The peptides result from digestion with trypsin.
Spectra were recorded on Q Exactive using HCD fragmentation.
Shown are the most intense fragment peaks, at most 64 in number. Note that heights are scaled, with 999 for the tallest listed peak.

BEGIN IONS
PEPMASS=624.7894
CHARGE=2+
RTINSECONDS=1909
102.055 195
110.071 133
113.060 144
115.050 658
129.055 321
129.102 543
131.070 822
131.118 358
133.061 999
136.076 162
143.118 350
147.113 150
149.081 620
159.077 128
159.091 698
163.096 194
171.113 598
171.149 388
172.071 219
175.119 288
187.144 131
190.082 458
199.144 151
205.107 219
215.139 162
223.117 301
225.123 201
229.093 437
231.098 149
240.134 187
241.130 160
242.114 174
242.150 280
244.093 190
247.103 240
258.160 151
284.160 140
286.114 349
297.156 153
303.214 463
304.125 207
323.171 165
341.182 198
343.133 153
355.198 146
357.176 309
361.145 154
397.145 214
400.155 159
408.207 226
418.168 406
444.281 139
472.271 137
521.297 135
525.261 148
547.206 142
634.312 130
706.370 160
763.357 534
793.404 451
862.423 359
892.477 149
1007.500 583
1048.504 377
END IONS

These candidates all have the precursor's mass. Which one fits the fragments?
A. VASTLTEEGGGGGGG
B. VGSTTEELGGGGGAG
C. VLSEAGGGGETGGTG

Choice A, VASTLTEEGGGGGGG.

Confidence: near certain, 99%
Matched peaks:
* 102.06 = imm. E
* 115.05 = y2-H2O
* 133.06 = y2
* 143.12 = a2
* 171.11 = b2
* 172.07 = y3-H2O
* 190.08 = y3
* 229.09 = y4-H2O
* 240.13 = b3-H2O
* 244.09 = internal EGG
* 247.10 = y4
* 304.13 = y5
* 341.18 = b4-H2O
* 361.15 = y6
* 418.17 = y7
* 444.28 = a5
* 472.27 = b5
* 547.21 = y8